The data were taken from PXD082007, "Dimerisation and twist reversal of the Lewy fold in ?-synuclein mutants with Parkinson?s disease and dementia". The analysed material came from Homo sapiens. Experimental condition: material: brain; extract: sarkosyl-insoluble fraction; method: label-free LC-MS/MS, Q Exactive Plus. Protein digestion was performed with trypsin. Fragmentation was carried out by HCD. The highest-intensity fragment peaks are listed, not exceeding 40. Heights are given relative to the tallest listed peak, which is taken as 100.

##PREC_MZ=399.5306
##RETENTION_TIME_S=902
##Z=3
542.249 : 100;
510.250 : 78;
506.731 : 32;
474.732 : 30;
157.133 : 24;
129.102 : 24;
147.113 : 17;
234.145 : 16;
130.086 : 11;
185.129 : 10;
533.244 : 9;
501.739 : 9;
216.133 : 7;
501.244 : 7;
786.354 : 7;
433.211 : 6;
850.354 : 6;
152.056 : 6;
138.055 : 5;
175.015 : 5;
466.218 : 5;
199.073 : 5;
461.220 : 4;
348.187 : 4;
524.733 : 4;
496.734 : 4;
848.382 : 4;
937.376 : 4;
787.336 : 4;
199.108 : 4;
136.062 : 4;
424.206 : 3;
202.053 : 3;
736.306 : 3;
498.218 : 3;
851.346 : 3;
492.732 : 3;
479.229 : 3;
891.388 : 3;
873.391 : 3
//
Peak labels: y1 = 147.113, y2 = 234.145, y3 = 348.187, y4 = 479.229, y8^2+ = 506.731, y9^2+ = 542.249, b2 = 185.129, b4 = 433.211, y1-18 = 129.102, y1-17 = 130.086, y2-18 = 216.133, y4-18 = 461.220, y7-18^2+ = 424.206, y8-64^2+ = 474.732, y8-17^2+ = 498.218, y9-64^2+ = 510.250, y9-18^2+ = 533.244, a2 = 157.133
Proposed peptides:
  LAM(+15.99)TREMNSK (0.98)
Mods: oxidation on M3
Formula: C47H85N15O17S2
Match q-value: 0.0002
Protein match: Protein kinase C and casein kinase substrate in neurons protein 1 (PACSIN1, Q9BY11)
Protein positions: 169-178
Organism: Homo sapiens
Order not fixed by the main ion series: M3-T4, R5-E6